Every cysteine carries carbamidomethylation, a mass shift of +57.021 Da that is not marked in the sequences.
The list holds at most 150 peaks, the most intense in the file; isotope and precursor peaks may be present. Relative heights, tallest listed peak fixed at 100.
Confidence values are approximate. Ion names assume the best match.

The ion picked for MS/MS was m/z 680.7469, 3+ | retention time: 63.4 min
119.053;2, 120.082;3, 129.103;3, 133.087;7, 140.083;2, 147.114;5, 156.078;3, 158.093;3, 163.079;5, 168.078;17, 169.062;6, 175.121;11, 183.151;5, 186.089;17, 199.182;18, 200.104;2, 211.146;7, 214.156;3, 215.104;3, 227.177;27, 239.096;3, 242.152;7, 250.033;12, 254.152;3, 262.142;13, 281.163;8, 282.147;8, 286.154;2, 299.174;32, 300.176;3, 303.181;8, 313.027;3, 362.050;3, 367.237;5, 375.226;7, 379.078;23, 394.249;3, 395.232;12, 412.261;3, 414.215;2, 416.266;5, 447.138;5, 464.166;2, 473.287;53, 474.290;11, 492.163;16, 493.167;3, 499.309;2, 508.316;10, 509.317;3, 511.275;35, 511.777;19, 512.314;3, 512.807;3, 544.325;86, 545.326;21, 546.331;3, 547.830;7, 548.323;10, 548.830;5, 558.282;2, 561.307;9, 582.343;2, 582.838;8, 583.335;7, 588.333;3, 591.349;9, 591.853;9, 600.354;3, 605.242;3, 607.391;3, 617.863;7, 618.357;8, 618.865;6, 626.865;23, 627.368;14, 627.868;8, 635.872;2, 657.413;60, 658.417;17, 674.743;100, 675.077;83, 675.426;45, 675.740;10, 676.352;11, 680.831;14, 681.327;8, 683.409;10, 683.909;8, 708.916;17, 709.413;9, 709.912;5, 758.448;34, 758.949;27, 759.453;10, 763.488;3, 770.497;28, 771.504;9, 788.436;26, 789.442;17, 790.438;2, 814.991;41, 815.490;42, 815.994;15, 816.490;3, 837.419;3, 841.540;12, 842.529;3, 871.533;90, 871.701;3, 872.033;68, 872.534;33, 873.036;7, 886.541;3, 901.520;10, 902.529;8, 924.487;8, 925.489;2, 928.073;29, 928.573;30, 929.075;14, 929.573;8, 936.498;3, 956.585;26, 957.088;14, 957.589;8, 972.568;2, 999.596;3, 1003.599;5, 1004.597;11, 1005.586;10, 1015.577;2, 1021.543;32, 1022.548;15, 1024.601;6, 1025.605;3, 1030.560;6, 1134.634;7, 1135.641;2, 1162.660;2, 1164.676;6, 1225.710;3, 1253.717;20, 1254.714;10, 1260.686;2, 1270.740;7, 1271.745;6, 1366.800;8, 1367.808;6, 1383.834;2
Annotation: 120.082 imm. F, 158.093 a2, 168.078 b2-H2O, 169.062 b2-NH3, 175.121 y1, 186.089 b2, 199.182 IL-CO internal, 227.177 IL internal, 242.152 LAG internal, 281.163 b3-H2O, 282.147 b3-NH3, 286.154 y3-NH3, 299.174 b3, 300.176 b3 iso1, 303.181 y3, 394.249 b4-H2O, 395.232 b4-NH3, 412.261 b4, 416.266 y4, 473.287 y5, 474.290 y5 iso1, 508.316 b5-NH3, 509.317 b5-NH3 iso1, 512.314 b9-H2O++, 512.807 b9-NH3++, 544.325 y6, 545.326 y6 iso1, 546.331 y6 iso2, 547.830 b10-H2O++, 548.323 b10-NH3++, 548.830 b10-NH3++ iso1, 591.349 b11-H2O++, 591.853 b11-H2O++ iso1, 600.354 b11++, 607.391 b6-NH3, 626.865 b12-H2O++, 627.368 b12-H2O++ iso1, 627.868 b12-H2O++ iso2, 635.872 b12++, 657.413 y7, 658.417 y7 iso1, 674.743 parent-H2O+++, 675.077 parent-H2O+++ iso1, 683.409 b13-H2O++, 683.909 b13-H2O++ iso1, 708.916 y14++, 709.413 y14++ iso1, 709.912 y14++ iso2, 758.448 y15++, 758.949 y15++ iso1, 759.453 y15++ iso2, 763.488 b7-NH3, 770.497 y8, 771.504 y8 iso1, 814.991 y16++, 815.490 y16++ iso1, 815.994 y16++ iso2, 816.490 y16++ iso3, 841.540 y9, 871.533 y17++, 872.033 y17++ iso1, 872.534 y17++ iso2, 873.036 y17++ iso3, 928.073 y18++, 928.573 y18++ iso1, 929.075 y18++ iso2, 929.573 y18++ iso3, 956.585 y19++, 957.088 y19++ iso1, 957.589 y19++ iso2, 999.596 y11, 1024.601 b9-NH3, 1025.605 b9-NH3 iso1, 1253.717 b12-NH3, 1254.714 b12-NH3 iso1, 1270.740 b12, 1271.745 b12 iso1, 1366.800 b13-NH3, 1367.808 b13-NH3 iso1, 1383.834 b13
Possible peptides:
* QGILLVRFNASALLAGLGAR: 99%
Modifications: none | Formula: C92H158N28O24 | Calculated monoisotopic mass: 2039.2004 Da | Explained intensity: 72% | Source protein: Probable N-acetyltransferase 16 (NAT16, Q8N8M0) | Organism: Homo sapiens | Neutral mass: 2039.219 Da

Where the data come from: Origin (species): Homo sapiens. Digestion of the proteins employed trypsin. Fragmentation used: HCD.